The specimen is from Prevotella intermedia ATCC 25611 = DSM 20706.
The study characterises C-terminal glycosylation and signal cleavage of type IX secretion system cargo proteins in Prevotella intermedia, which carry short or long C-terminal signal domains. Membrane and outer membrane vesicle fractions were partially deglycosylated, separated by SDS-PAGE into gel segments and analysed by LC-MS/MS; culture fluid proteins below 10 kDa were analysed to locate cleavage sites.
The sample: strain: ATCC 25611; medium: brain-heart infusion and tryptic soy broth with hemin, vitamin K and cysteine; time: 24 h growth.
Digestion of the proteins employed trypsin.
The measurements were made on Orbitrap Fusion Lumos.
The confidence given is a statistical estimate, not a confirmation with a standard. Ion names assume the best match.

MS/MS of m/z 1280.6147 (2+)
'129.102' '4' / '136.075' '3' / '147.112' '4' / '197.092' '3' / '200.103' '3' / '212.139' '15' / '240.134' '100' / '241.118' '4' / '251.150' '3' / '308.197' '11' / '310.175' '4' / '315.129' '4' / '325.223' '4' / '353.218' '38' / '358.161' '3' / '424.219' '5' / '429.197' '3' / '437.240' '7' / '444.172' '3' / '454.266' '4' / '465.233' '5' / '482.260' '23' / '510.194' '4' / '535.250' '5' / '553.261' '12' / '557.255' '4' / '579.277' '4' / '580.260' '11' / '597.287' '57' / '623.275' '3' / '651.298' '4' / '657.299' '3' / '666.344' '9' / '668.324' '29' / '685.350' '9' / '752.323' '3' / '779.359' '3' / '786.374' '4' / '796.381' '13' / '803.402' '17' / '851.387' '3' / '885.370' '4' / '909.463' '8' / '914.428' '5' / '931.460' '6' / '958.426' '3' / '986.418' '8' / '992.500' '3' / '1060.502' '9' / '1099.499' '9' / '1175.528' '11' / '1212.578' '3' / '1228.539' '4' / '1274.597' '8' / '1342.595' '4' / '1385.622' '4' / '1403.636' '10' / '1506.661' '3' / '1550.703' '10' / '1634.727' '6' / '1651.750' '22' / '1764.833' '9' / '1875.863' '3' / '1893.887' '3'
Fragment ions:
  240.13 b2
  597.29 b5
  353.22 b3
  668.32 b6
  482.26 b4
  1651.75 y13
  803.40 y6
  212.14 a2
  796.38 b7
  553.26 y4
  1175.53 y9
  580.26 b5-NH3
  1550.70 y12
  1403.64 y11
  1060.50 y8
  666.34 y5
  1764.83 y14
  1274.60 y10
  909.46 b8
  931.46 y7
  1634.73 y13-NH3
  465.23 b4-NH3
  424.22 y3
  914.43 y7-NH3
  535.25 y4-H2O
  651.30 b6-NH3
  129.10 y1-H2O
  310.18 y2
  1385.62 y11-H2O
  315.13 internal DAQ
  579.28 b5-H2O
  454.27 a4
  147.11 y1
  510.19 internal DEQH
  786.37 y6-NH3
  325.22 a3
  136.08 imm Y
  1875.86 y15-NH3
  429.20 internal IEDA
  358.16 internal IED
  444.17 internal EDAQ
  992.50 b9-H2O
  200.10 internal AQ
  251.15 internal HI
  779.36 b7-NH3
Plausible peptides:
  [Delta:H(2)C(2)]-VNIEDAQITFEVDEQHIENYK 0.85
Theoretical neutral mass: 2559.2129 Da
Error: +0.8 ppm
Intensity explained: 85%
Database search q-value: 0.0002
Protein's organism: Prevotella intermedia
Measured neutral mass: 2559.215 Da
Residues whose order the peaks leave open: V1-N2